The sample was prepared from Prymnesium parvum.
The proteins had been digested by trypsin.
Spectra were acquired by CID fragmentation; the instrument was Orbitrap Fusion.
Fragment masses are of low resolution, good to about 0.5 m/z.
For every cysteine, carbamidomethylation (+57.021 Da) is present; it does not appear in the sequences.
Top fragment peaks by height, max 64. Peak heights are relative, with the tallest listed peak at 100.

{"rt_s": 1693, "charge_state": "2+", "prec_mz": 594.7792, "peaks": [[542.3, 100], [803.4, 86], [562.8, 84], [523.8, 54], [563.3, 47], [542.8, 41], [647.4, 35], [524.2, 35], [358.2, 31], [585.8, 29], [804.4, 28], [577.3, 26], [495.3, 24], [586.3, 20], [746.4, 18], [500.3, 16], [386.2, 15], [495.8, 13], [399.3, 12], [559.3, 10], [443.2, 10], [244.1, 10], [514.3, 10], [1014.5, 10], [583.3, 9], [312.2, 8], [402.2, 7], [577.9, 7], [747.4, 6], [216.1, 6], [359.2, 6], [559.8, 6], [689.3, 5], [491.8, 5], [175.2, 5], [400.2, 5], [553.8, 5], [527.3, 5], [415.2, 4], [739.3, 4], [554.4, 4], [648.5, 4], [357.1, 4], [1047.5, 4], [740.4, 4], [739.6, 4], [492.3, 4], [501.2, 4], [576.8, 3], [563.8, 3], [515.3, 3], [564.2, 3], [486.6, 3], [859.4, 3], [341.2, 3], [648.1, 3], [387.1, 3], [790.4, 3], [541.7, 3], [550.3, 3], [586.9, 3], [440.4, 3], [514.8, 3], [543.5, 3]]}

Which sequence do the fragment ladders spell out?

With m/z 594.7792 and charge 2+, the precursor has a neutral mass of 1187.544 Da.

y-ion series, C-terminus onward, starting at 19.018 (water plus a proton):
y1 175.2: +156.2 = R
y2 312.2: +137.0 = H
y3 399.3: +87.1 = S
y4 500.3: +101.0 = T
y5 647.4: +147.1 = tentatively F, or M(+15.99)
y6 746.4: +99.0 = V
y7 803.4: +57.0 = G
Gap between the last y ion and the whole peptide (MH+): 385.2 = residues left unassigned

b ladder as read from the N-terminus, with a proton (1.007) as the base:
b? 386.2: +385.2 = residues left unassigned
b? 443.2: +57.0 = G
b? 542.3: +99.1 = V
b? 689.3: +147.0 = tentatively F, or M(+15.99)
b? 790.4: +101.1 = T
b? 1014.5: +224.1 = a gap (could be H + S, in either order)
Between the last b ion and the whole peptide (MH+ - H2O): 156.0 = R

Reading, N- to C-terminus: [gap 385.2]GV[gap 147.0]TSHR (unresolved stretches are given as masses).

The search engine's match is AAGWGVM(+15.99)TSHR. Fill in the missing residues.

Gap 385.2 -> AAGW (385.175)
Gap 147.0 -> M(+15.99) (147.035)
Whole peptide: calculated 1187.551 Da, measured 1187.544.

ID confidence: 99%
Fragment ions: y1 at 175.2 | y2 at 312.2 | a4 at 358.2 | b4 at 386.2 | b4 iso1 at 387.1 | y3 at 399.3 | y7^2 at 402.2 | b5 at 443.2 | y8^2 at 495.3 | y4 at 500.3 | y4 iso1 at 501.2 | a6 at 514.3 | y9^2 at 523.8 | b6 at 542.3 | y10^2 at 559.3 | p-H2O^2 at 585.8 | y5 at 647.4 | b7 at 689.3 | y6 at 746.4 | y6 iso1 at 747.4 | b8 at 790.4 | y7 at 803.4 | y7 iso1 at 804.4 | b9-H2O at 859.4 | b10 at 1014.5